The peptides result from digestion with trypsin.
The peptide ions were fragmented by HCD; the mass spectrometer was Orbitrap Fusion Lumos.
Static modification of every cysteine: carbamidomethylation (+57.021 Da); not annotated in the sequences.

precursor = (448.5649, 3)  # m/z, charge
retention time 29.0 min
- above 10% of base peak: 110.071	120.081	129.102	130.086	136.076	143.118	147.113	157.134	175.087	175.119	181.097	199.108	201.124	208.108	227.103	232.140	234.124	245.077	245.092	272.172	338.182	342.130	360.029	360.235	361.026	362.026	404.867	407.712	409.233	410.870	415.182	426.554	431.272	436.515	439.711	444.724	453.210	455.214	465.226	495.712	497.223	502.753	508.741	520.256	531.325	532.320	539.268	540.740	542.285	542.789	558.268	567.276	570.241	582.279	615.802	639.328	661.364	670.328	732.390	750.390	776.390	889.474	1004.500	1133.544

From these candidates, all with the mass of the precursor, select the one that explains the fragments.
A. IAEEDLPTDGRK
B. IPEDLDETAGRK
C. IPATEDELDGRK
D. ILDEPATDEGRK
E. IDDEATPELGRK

The answer is IPEDLDETAGRK, option B. How many b and y ions match? 3 for A, 13 for B, 5 for C, 5 for D and 3 for E.

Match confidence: high, 99%
Peak labels: y1 = 147.113, y3 = 360.235, y4 = 431.272, y5 = 532.320, y6 = 661.364, y7 = 776.390, y8 = 889.474, y9 = 1004.500, y9²⁺ = 502.753, y10 = 1133.544, y10²⁺ = 567.276, y11²⁺ = 615.802, y11³⁺ = 410.870, b4 = 455.214, y1-H2O = 129.102, y1-NH3 = 130.086, y10-H2O²⁺ = 558.268, internal-PED = 342.130, internal-PEDLD = 570.241